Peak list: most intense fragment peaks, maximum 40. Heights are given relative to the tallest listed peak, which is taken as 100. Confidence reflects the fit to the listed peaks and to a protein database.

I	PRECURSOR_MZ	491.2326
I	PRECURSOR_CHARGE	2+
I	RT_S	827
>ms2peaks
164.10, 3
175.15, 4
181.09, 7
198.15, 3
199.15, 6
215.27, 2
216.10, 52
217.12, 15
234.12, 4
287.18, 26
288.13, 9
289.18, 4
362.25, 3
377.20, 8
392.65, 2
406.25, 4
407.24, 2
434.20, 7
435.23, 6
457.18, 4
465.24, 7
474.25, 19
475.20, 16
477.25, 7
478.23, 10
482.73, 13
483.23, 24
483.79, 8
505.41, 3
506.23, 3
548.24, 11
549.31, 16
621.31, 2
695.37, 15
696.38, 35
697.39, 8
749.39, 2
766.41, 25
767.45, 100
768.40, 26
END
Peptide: SQAFADQSK
Conf.: firm, 99%
Modified residues: none
Calculated monoisotopic mass: 980.4563 Da
Error: -5.8 ppm
Cleavages seen: 5 of 8
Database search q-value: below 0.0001
From protein: Histidine kinase/HSP90-like ATPase domain-containing protein (AB1Y20_016656, A0AB34ICA3)
Organism: Prymnesium parvum
Measured neutral mass: 980.451 Da
Stretches of unproven order: S1-Q2, A5-D6, S8-K9
Fragment matches: 234.12: y2, 362.25: y3, 548.24: y5, 695.37: y6, 766.41: y7, 216.10: b2, 287.18: b3, 434.20: b4, 749.39: y7-NH3, 198.15: b2-H2O, 199.15: b2-NH3, 406.25: a4

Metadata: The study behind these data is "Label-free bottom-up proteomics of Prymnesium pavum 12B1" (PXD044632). Source organism: Prymnesium parvum. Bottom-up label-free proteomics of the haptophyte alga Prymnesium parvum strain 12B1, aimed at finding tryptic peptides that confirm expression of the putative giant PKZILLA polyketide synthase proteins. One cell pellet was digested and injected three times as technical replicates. Recorded for this sample: strain: 12B1; material: lyophilized cell pellet; extract: tryptic peptides (urea/SDS lysate). The peptides come from proteins digested with trypsin. MS2 spectra: CID, acquired on Orbitrap Fusion. Fragment m/z values are accurate only to about 0.5.